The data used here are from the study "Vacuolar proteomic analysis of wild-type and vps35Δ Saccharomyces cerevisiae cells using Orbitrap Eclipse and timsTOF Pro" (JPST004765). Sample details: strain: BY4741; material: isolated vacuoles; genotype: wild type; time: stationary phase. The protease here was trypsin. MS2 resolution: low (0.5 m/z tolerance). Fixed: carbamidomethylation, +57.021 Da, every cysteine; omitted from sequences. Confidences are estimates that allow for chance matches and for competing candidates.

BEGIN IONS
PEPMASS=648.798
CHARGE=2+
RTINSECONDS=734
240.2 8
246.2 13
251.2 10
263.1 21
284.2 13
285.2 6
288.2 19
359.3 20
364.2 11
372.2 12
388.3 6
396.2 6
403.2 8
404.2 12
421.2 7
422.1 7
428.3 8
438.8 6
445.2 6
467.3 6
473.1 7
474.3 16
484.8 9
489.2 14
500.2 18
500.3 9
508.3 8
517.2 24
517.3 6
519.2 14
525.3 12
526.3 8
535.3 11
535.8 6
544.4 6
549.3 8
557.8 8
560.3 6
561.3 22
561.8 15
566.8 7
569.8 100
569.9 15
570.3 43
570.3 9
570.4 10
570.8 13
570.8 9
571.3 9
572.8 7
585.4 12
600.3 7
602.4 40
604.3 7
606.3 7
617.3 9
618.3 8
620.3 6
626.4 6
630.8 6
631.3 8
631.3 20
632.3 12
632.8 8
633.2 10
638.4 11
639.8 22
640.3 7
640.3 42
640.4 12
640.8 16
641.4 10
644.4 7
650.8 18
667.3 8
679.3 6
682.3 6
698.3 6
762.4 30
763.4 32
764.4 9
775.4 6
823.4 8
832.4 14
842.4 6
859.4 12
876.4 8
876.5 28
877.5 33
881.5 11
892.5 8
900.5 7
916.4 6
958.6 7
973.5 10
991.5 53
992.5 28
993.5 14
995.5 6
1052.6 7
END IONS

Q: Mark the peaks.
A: 246.2 y2 +VK, 359.3 y3 +I, 474.3 y4 +D, 602.4 y5 +Q, 762.4 y6 +C, 876.5 y7 +N, 438.8 y7^2, 991.5 y8 +D, 569.8 y9^2 +F, 620.3 y10^2 +T, 421.2 b4, 535.3 b5 +N, 823.4 b7 +CQ, 585.4 y5-NH3, 859.4 y7-NH3, 973.5 y8-H2O, 288.2 b3-H2O, 403.2 b4-H2O, 517.2 b5-H2O, 667.3 a6, 639.8 precursor-H2O^2, 992.5 y8 iso1

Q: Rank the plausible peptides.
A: GTFDNCQDIVK
Estimated confidence: firm

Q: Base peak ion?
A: That peak, m/z 569.8, is y9^2: the last 9 residues (FDNCQDIVK), charge 2+.